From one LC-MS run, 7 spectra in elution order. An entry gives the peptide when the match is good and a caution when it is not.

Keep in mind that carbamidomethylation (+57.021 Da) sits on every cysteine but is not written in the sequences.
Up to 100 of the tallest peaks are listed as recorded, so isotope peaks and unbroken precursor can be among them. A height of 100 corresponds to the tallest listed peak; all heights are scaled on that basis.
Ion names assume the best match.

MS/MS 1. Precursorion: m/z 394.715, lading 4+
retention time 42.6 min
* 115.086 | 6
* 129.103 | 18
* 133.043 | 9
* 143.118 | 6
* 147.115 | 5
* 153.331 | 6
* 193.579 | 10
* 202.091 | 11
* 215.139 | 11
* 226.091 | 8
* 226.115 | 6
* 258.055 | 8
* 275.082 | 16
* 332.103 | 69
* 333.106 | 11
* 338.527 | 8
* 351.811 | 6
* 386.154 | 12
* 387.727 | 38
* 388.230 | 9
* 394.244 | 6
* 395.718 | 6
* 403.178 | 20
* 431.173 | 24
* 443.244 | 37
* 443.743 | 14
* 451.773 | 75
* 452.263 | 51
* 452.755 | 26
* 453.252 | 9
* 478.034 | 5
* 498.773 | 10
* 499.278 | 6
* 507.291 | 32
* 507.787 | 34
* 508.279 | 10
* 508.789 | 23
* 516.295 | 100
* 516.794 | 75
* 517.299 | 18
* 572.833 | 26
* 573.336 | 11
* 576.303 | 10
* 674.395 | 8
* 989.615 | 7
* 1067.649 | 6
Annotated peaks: 147.12 [y1] | 451.77 [y7++] | 516.30 [y8++] | 572.83 [y9++] | 275.08 [b2] | 332.10 [b3] | 431.17 [b4] | 129.10 [y1-H2O] | 507.29 [y8-H2O++] | 507.79 [y8-NH3++] | 258.06 [b2-NH3] | 133.04 [a1] | 403.18 [a4] | 333.11 [b3 isotope] | 516.79 [y8++ isotope] | 517.30 [y8++ 2nd isotope] | 573.34 [y9++ isotope]
Sequence: CNGVLEGIRICRK as its M+1 isotope
Reliability: 99%
Calculated mass: 1573.8181 Da

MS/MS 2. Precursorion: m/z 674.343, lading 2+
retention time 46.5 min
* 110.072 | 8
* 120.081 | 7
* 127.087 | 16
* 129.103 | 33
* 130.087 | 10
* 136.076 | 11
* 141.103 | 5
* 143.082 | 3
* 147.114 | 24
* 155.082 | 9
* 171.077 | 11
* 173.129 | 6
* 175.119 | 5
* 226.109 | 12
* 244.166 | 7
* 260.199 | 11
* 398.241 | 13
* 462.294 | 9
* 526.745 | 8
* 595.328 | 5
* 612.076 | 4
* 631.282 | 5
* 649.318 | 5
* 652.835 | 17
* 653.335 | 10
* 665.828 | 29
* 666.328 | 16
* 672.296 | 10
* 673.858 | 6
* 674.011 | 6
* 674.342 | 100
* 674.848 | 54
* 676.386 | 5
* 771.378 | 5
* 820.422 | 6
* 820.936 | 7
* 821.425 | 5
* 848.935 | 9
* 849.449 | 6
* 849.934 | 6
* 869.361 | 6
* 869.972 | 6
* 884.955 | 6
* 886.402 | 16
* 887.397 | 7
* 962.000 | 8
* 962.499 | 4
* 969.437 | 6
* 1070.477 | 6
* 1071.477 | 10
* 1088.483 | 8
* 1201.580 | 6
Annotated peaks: 147.11 [y1] | 260.20 [y2] | 462.29 [y4] | 676.39 [y6] | 595.33 [y10++] | 672.30 [b5] | 771.38 [b6] | 886.40 [b7] | 1088.48 [b9] | 1201.58 [b10] | 129.10 [y1-H2O] | 130.09 [y1-NH3] | 869.36 [b7-NH3] | 969.44 [b8-H2O] | 1070.48 [b9-H2O] | 1071.48 [b9-NH3] | 665.83 [parent-NH3++] | 674.34 [parent++] | 666.33 [parent-NH3++ isotope] | 674.85 [parent++ isotope] | 887.40 [b7 isotope]
Sequence: [Carbamyl]-DRDLEVDTTLK
Reliability: 55%

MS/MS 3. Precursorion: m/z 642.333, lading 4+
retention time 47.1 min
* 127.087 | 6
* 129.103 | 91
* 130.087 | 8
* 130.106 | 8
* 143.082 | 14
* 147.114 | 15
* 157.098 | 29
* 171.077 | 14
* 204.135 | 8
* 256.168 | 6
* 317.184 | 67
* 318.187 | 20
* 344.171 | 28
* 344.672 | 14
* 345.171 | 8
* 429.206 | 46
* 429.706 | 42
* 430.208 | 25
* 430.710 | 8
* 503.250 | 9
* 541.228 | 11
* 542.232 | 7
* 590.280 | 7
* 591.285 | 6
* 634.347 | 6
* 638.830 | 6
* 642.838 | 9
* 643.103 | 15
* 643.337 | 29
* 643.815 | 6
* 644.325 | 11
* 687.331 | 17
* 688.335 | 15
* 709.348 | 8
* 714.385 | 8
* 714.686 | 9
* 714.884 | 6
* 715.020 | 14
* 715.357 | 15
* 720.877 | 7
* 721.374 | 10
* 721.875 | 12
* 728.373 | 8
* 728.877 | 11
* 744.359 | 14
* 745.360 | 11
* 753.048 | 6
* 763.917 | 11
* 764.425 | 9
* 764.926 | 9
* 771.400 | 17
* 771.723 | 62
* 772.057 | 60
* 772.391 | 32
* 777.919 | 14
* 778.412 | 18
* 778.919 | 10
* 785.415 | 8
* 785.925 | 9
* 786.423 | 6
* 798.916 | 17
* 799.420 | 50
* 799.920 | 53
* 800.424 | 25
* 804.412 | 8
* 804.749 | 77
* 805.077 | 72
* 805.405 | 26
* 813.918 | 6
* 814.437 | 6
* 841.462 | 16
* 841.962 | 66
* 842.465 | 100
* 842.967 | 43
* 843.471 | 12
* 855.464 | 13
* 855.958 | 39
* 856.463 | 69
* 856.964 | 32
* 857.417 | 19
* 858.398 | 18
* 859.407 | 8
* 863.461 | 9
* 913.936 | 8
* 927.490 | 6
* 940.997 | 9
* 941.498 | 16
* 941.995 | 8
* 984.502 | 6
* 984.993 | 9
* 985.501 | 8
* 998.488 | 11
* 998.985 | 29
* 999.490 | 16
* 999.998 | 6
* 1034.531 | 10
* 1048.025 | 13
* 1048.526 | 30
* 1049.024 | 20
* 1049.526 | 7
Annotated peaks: 147.11 [y1] | 204.14 [y2] | 317.18 [y3] | 503.25 [y5] | 590.28 [y6] | 687.33 [y7] | 344.17 [y7++] | 744.36 [y8] | 429.21 [y9++] | 644.33 [y13++] | 157.10 [b2] | 256.17 [b3] | 798.92 [b16++] | 855.46 [b17++] | 130.09 [y1-NH3] | 129.10 [a2] | 541.23 [internal P[Oxidation]GPSGE] | 130.11 [a2 isotope] | 318.19 [y3 isotope] | 344.67 [y7++ isotope] | 345.17 [y7++ 2nd isotope] | 429.71 [y9++ isotope] | 430.21 [y9++ 2nd isotope] | 430.71 [y9++ 3rd isotope] | 542.23 [internal P[Oxidation]GPSGE isotope] | 688.34 [y7 isotope] | 745.36 [y8 isotope]
Sequence: GVVGLP[Oxidation]GQRGERGFP[Oxidation]GLP[Oxidation]GPSGEP[Oxidation]GK
Reliability: 65%

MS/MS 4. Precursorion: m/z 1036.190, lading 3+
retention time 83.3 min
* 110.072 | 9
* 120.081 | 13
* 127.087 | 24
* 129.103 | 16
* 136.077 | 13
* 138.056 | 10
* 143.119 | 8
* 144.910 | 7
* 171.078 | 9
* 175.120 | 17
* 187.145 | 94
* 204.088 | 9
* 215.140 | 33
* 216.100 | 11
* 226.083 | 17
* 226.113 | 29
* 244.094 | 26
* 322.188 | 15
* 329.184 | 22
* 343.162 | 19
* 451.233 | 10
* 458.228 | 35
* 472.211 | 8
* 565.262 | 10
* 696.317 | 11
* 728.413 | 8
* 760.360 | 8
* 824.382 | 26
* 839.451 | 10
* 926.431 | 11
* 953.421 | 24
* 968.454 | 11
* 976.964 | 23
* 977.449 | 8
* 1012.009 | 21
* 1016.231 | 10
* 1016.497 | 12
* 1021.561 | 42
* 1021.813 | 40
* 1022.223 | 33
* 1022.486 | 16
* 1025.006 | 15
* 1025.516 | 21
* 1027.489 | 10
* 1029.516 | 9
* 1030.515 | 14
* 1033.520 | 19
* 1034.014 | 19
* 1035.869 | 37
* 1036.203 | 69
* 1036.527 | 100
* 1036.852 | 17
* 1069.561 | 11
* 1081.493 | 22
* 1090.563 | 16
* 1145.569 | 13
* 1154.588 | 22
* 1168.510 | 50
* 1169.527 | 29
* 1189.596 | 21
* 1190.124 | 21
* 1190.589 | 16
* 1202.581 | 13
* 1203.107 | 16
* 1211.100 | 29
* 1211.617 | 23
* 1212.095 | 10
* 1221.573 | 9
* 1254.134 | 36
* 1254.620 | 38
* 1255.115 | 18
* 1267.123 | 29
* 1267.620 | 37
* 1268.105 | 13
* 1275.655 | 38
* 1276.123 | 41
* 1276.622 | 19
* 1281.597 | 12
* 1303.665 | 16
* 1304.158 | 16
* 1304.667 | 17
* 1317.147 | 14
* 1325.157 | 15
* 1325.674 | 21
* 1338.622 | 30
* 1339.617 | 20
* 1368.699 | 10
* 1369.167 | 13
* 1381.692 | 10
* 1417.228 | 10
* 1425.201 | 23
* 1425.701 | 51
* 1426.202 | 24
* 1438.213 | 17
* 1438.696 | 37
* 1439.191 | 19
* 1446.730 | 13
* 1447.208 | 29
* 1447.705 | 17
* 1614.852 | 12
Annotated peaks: 175.12 [y1] | 322.19 [y2] | 451.23 [y3] | 565.26 [y4] | 696.32 [y5] | 824.38 [y6] | 953.42 [y7] | 1081.49 [y8] | 1168.51 [y9] | 1281.60 [y10] | 1338.62 [y11] | 926.43 [y15++] | 976.96 [y16++] | 1033.52 [y17++] | 1211.10 [y20++] | 1325.16 [y22++] | 1446.73 [y24++] | 215.14 [b2] | 329.18 [b3] | 458.23 [b4] | 1154.59 [b10] | 968.45 [y16-NH3++] | 1025.01 [y17-NH3++] | 1145.57 [y19-NH3++] | 1202.58 [y20-NH3++] | 1267.12 [y21-NH3++] | 1438.21 [y24-NH3++] | 187.15 [a2] | 1030.52 [parent-NH3+++] | 343.16 [internal NEV] | 120.08 [immonium F] | 1025.52 [y17-NH3++ isotope] | 1034.01 [y17++ isotope] | 1267.62 [y21-NH3++ isotope] | 1339.62 [y11 isotope]
Sequence: TINEVENQILTRDAK[Carbamyl]GISQEQMNEFR
Reliability: 85%
Calculated mass: 3105.5149 Da

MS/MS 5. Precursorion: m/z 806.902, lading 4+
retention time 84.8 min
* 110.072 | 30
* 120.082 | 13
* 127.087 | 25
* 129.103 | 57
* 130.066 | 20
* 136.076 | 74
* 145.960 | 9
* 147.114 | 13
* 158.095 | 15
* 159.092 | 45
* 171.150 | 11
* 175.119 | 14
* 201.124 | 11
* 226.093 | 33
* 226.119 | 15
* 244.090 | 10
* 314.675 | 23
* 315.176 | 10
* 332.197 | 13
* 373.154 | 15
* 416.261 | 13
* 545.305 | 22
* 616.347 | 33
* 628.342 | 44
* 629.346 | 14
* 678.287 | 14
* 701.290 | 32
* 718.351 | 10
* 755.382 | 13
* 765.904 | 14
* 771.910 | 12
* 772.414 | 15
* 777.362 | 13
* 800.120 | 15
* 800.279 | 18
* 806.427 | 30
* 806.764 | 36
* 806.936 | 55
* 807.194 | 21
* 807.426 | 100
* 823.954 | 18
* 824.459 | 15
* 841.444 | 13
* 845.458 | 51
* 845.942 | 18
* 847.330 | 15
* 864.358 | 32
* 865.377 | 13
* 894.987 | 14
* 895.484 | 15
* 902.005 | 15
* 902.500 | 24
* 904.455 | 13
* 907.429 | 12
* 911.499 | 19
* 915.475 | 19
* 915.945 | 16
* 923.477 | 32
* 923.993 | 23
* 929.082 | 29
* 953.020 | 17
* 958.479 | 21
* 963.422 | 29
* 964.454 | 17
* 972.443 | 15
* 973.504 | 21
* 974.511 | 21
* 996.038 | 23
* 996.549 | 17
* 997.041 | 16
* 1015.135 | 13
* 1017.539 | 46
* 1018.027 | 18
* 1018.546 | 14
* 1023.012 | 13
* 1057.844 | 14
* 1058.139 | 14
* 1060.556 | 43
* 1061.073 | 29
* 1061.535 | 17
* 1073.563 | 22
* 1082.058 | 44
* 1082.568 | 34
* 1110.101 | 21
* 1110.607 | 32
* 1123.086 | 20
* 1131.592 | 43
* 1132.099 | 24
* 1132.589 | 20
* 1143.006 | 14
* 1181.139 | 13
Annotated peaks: 147.11 [y1] | 332.20 [y4] | 911.50 [y9] | 771.91 [y15++] | 845.46 [y16++] | 894.99 [y17++] | 1017.54 [y20++] | 1082.06 [y21++] | 1131.59 [y22++] | 1181.14 [y23++] | 373.15 [b3] | 701.29 [b7] | 864.36 [b8] | 963.42 [b9] | 129.10 [y1-H2O] | 201.12 [y2-NH3] | 1073.56 [y21-NH3++] | 1123.09 [y22-NH3++] | 110.07 [immonium H] | 120.08 [immonium F] | 136.08 [immonium Y] | 159.09 [immonium W] | 772.41 [y15++ isotope] | 895.48 [y17++ isotope] | 1082.57 [y21++ isotope] | 1132.10 [y22++ isotope]
Sequence: WADAGAEYVVESTGVFTTTEKASAHLK[Carbamyl]GGAK
Reliability: 30%

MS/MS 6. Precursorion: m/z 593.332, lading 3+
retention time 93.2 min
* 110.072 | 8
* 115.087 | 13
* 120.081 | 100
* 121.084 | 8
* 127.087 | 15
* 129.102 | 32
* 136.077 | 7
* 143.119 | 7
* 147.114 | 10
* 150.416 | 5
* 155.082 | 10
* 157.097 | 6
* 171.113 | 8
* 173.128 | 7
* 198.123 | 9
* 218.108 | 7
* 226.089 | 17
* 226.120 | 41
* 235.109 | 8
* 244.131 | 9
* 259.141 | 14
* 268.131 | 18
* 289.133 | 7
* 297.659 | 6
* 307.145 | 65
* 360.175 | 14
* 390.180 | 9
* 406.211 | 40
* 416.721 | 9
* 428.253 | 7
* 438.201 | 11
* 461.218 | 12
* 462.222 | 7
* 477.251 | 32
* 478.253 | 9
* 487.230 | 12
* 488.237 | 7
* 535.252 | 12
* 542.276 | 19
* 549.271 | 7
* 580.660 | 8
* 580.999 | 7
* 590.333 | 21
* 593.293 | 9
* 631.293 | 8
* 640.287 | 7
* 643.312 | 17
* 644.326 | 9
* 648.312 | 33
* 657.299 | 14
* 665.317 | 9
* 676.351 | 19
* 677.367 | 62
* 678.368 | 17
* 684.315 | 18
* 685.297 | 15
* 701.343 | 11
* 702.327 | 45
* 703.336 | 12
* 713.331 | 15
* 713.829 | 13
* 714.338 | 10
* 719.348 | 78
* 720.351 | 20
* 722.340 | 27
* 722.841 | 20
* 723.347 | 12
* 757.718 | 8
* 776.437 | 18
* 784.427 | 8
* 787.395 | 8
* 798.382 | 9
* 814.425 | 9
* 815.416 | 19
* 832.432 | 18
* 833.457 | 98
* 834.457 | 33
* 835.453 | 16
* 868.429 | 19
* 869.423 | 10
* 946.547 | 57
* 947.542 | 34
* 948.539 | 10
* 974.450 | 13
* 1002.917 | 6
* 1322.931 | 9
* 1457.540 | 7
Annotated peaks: 147.11 [y1] | 307.15 [y2] | 477.25 [y4] | 590.33 [y5] | 677.37 [y6] | 776.44 [y7] | 833.46 [y8] | 946.55 [y9] | 259.14 [b2] | 406.21 [b3] | 648.31 [b6] | 719.35 [b7] | 360.18 [b7++] | 832.43 [b8] | 416.72 [b8++] | 129.10 [y1-H2O] | 289.13 [y2-H2O] | 631.29 [b6-NH3] | 701.34 [b7-H2O] | 702.33 [b7-NH3] | 814.43 [b8-H2O] | 815.42 [b8-NH3] | 143.12 [internal LG-CO] | 157.10 [internal GV] | 171.11 [internal LG] | 226.12 [internal GVS-H2O] | 244.13 [internal GVS] | 390.18 [internal FGAN] | 120.08 [immonium F] | 121.08 [immonium F isotope] | 478.25 [y4 isotope] | 678.37 [y6 isotope] | 703.34 [b7-NH3 isotope] | 720.35 [b7 isotope] | 834.46 [y8 isotope] | 835.45 [y8 2nd isotope] | 947.54 [y9 isotope] | 948.54 [y9 2nd isotope]
Sequence: SK[Carbamyl]FGANAILGVSLAVCK
Reliability: 85%
Calculated mass: 1776.9556 Da

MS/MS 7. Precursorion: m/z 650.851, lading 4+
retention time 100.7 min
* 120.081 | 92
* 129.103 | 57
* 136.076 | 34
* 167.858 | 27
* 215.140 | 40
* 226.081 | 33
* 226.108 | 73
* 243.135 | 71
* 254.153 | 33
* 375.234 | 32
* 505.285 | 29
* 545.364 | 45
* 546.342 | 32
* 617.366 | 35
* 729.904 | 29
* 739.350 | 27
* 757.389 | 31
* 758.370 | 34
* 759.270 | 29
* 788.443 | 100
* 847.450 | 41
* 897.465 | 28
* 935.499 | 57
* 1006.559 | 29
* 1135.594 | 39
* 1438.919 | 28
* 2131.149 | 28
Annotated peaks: 375.23 [y3] | 546.34 [y4] | 617.37 [y5] | 788.44 [y7] | 935.50 [y8] | 1006.56 [y9] | 1135.59 [y10] | 729.90 [y13++] | 757.39 [b7] | 254.15 [b3-H2O] | 739.35 [b7-H2O] | 215.14 [internal TL] | 243.14 [internal LE] | 120.08 [immonium F]
Sequence: GTLEDQIISANPLLEAFGNAK[Carbamyl]TVR
Reliability: 40%

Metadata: Species in the dataset: Anolis carolinensis and Pogona vitticeps. Experimental condition: material: back skin. For digestion, trypsin was used. Instrument: Orbitrap Exploris 480, HCD.